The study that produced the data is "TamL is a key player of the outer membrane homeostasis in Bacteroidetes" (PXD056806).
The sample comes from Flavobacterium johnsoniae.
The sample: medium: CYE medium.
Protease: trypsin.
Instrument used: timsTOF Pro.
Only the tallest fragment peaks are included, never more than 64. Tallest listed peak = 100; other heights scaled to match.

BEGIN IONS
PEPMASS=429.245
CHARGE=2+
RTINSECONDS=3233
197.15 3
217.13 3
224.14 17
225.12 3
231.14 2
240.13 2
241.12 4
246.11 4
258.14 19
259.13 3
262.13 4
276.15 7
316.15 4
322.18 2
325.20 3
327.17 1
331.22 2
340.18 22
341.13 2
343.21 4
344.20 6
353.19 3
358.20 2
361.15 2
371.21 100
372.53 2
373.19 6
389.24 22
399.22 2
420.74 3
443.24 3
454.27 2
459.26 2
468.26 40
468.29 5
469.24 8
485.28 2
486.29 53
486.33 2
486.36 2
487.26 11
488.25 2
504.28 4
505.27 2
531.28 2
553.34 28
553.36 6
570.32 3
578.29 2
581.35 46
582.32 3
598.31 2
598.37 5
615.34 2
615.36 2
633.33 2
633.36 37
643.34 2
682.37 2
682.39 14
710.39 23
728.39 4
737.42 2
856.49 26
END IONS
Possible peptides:
  [Gln->pyro-Glu]-QLFPLEK | probable
Formula: C42H64N8O11
Calculated mass: 856.4695 Da
Explained intensity: 25%
Measured neutral mass: 856.475 Da
Identified fragments: y2 = 276.15, y3 = 389.24, y4 = 486.29, y5 = 633.36, b2 = 225.12, b4 = 469.24, y2-NH3 = 259.13, y5-H2O = 615.34, a3 = 344.20, internal FPLE = 487.26